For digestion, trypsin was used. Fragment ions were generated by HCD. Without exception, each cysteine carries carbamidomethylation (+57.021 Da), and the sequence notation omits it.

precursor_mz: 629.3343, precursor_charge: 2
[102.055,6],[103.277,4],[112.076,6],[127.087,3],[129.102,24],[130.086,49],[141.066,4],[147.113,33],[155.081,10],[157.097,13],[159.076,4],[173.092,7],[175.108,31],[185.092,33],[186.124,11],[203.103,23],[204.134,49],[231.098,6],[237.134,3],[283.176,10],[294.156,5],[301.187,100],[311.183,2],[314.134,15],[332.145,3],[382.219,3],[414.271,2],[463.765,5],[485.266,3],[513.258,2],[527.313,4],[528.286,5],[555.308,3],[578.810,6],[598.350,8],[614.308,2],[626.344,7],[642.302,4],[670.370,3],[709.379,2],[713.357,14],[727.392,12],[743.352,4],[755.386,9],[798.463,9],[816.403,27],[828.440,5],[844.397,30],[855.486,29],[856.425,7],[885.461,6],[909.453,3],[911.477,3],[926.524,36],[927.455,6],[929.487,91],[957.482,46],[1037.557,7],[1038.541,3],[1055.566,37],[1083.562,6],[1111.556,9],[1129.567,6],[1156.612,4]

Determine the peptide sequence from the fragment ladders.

Precursor neutral mass is 1256.654 Da (m/z 629.3343, charge state 2+).

Reading from the C-terminal end, the y series starts at water plus a proton (19.018):
y1 147.113: +128.095 = K
y2 204.134: +57.021 = G
y3 301.187: +97.053 = P
y4 414.271: +113.084 = L/I
y? 798.463: +384.192 = a gap, not read here
y? 855.486: +57.023 = G
y? 926.524: +71.038 = A
y? 1055.566: +129.042 = E
y? 1156.612: +101.046 = T
Remainder from the last y ion to MH+: 101.05 = T

b-ion ladder, read starting at the N-terminus, from a single proton (1.007):
b2 203.103: +202.096 = maybe A + M, or T + T; order not shown
b3 332.145: +129.042 = E
b? 713.357: +381.212 = a gap, not read here
b? 844.397: +131.040 = M
b? 957.482: +113.085 = L/I
b? 1111.556: +154.074 = maybe G + P; order not shown
The gap from the last b ion to the whole peptide (MH+, less water) is 128.09, which corresponds to K

Across the two ladders, b 713.357 to the complement of y 798.463: 253.15 = maybe P + R; order not shown

The steps fix TTEAG(253.15 Da)MLPGK, where a mass stands for residues that they leave open. L = Leu or Ile.

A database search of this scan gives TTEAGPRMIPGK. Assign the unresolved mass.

- PR: calculated 253.154, observed 253.15
Peptide mass: 1256.655 Da (calculated).

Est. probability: 0.99
Peaks accounted for:
* 301.19 = y3
* 929.49 = a9
* 130.09 = y1-17
* 204.13 = y2
* 957.48 = b9
* 1055.57 = y10
* 926.52 = y9
* 185.09 = b2-18
* 147.11 = y1
* 175.11 = a2
* 844.40 = b8
* 855.49 = y8
* 816.40 = a8
* 129.10 = y1-18
* 203.10 = b2
* 314.13 = b3-18
* 713.36 = b7
* 186.12 = y2-18
* 283.18 = y3-18
* 155.08 = int. GP
* 798.46 = y7
* 1111.56 = b11
* 1037.56 = y10-18
* 102.06 = E immonium
* 578.81 = y11^2
* 231.10 = int. TE
* 1083.56 = a11
* 528.29 = y10^2
* 463.77 = y9^2
* 1156.61 = y11
* 332.15 = b3
* 127.09 = int. GP-28
* 382.22 = int. AGPR
* 1038.54 = y10-17
* 311.18 = int. GPR
* 414.27 = y4